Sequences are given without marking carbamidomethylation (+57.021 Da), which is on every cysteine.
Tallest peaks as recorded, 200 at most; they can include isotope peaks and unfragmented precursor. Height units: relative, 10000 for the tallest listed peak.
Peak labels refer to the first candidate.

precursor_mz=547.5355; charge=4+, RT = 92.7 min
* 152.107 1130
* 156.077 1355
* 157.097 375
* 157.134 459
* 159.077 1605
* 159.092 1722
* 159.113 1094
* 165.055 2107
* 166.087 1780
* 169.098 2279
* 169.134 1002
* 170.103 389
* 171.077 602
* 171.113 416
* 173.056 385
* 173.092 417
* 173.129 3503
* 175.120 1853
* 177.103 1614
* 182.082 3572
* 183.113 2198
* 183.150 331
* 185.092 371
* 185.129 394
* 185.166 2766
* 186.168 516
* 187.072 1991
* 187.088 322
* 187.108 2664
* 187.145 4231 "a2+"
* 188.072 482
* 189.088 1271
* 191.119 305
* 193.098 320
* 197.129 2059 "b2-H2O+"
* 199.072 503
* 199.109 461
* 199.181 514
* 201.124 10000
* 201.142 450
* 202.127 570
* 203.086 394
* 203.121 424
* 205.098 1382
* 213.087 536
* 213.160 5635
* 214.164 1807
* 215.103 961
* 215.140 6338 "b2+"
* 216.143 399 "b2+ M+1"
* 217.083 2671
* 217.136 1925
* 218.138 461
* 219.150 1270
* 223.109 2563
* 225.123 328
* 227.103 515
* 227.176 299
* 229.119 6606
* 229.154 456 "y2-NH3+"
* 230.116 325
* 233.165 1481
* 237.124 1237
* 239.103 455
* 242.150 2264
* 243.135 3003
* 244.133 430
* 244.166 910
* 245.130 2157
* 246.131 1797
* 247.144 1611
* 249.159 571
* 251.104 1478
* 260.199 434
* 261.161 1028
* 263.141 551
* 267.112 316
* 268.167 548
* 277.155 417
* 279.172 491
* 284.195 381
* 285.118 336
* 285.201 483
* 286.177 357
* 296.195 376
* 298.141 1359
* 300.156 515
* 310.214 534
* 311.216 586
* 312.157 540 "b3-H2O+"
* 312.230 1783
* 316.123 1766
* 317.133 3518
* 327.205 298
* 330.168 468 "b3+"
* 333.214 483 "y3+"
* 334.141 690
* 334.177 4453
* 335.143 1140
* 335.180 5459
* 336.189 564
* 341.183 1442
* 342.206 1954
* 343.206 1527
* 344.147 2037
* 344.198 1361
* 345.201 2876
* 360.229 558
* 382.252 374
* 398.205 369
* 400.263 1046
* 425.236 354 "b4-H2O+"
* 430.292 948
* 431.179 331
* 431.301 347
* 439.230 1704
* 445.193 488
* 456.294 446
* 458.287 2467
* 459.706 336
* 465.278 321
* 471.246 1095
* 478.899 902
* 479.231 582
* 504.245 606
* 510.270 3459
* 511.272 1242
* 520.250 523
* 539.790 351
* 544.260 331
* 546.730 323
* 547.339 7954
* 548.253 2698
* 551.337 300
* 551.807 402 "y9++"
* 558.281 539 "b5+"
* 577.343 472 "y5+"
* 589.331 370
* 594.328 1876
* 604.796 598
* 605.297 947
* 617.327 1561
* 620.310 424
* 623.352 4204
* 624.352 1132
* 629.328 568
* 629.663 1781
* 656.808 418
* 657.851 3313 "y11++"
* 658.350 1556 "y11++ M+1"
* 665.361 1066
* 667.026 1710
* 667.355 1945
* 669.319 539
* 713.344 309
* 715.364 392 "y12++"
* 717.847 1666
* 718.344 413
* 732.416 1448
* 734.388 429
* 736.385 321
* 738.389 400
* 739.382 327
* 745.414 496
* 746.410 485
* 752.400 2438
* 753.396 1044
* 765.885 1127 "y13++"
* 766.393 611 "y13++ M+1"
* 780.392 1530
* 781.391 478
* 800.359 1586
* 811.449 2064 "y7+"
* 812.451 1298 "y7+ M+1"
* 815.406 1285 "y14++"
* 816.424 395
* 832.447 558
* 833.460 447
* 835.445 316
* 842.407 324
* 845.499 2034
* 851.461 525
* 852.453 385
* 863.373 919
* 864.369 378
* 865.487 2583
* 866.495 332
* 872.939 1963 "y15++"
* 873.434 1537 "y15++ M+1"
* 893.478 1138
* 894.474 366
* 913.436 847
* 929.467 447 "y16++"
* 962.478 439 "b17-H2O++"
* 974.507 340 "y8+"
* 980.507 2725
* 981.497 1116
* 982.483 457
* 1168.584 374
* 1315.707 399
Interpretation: LTDIDVTDPDKYPHMLSVK (very likely, 90%)
Calculated monoisotopic mass: 2186.0929 Da
Intensity explained: 13%
Backbone bonds with an ion: 12 of 18
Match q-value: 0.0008
Protein: U6 snRNA-associated Sm-like protein LSm2 (NEMVEDRAFT_v1g172574, A7SNR1)
Order not shown by the fragments: L1-T2, P9-D10, P13-H14, M15-L16, S17-K19

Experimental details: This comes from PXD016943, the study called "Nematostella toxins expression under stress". The sample originates from Nematostella vectensis. Recorded for this sample: material: whole polyps (3 females pooled); strain: North Carolina population; treatment: control (20 °C, normal conditions). Digested with trypsin. The mass spectrometer used was Q Exactive, with HCD as the fragmentation method.